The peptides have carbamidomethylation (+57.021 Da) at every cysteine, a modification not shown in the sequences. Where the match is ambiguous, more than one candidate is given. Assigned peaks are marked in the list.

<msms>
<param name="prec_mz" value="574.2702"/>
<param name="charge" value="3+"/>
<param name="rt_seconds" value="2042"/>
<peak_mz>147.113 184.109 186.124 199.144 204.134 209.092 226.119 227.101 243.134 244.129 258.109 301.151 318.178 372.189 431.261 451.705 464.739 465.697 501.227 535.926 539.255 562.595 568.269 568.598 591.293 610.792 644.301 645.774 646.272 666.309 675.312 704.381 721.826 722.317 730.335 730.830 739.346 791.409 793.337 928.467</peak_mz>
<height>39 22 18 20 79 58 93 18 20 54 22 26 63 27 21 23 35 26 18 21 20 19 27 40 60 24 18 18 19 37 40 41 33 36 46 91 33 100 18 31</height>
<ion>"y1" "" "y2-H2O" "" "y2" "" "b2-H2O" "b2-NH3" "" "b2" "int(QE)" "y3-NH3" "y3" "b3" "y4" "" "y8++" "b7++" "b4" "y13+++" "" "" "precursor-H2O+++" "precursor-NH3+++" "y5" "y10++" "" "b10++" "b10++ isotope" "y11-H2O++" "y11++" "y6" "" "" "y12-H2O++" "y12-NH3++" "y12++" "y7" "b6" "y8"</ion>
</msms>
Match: DKQEYEHSICINGK
Assignment confidence: 0.99
Not ruled out: n/a
PTMs: only the fixed ones
Formula: C72H113N21O26S
Error: +0.1 ppm
Intensity explained: 81%
Cleavages seen: 12 of 13
Order not shown by the fragments: Y5-E6

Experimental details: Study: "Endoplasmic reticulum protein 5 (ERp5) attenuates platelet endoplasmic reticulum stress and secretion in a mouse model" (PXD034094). Taxon: Mus musculus. The sample: genotype: wild type; material: platelet releasate; treatment: thrombin 0.5 U/ml; time: 5 min; sex: male. Proteins were digested with trypsin. The fragmentation method was HCD, and the measurements were made on Q Exactive HF.